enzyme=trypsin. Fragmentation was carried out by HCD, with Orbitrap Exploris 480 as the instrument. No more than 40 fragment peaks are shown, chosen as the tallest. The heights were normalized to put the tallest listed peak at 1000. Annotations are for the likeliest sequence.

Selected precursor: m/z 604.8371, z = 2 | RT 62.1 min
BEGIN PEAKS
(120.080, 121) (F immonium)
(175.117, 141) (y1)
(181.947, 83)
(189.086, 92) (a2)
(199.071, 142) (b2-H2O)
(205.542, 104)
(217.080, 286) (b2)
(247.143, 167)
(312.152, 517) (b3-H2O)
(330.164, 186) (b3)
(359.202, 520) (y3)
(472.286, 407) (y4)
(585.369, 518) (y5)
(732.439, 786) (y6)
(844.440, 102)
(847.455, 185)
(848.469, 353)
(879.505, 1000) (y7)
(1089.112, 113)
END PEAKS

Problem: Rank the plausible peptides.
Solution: {"DTIFFLLPSR": 0.99}

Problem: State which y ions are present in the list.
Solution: y1, y3, y4, y5, y6 and y7.